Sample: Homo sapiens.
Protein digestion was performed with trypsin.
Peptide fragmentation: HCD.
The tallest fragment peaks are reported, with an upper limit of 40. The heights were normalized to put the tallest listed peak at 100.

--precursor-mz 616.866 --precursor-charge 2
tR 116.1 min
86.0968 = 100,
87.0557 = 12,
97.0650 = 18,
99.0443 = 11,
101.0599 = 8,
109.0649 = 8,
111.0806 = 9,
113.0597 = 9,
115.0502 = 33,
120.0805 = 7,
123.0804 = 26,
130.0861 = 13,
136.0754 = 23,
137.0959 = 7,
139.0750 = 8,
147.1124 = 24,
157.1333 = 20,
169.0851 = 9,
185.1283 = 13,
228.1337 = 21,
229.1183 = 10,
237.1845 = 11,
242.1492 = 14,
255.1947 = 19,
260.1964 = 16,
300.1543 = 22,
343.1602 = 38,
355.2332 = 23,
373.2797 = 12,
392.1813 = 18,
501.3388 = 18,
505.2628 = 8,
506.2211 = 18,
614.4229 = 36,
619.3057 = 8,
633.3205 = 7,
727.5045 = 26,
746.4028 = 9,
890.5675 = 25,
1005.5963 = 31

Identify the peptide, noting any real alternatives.
[Carbamyl]-ALDYILQIIK, 0.99

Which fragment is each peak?
* 86.0968 = Imm-L/I
* 87.0557 = a_1
* 115.0502 = b_1
* 130.0861 = y_1-NH3
* 136.0754 = Imm-Y
* 147.1124 = y_1
* 228.1337 = b_2
* 229.1183 = int. LD
* 242.1492 = int. LQ
* 260.1964 = y_2
* 343.1602 = b_3
* 355.2332 = int. ILQ
* 373.2797 = y_3
* 392.1813 = int. LDY
* 501.3388 = y_4
* 505.2628 = int. LDYI
* 506.2211 = b_4
* 614.4229 = y_5
* 619.3057 = b_5
* 727.5045 = y_6
* 890.5675 = y_7
* 1005.5963 = y_8

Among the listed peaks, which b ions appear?
b1, b2, b3, b4 and b5.

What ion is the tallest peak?
That's Imm-L/I at m/z 86.0968, in other words the immonium ion of leucine or isoleucine.

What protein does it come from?
Collagen alpha-5(VI) chain (COL6A5, A8TX70), residues 524 to 533.

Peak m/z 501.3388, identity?
Ion y_4 is the peak at m/z 501.3388: the last 4 residues (QIIK), charge 1+.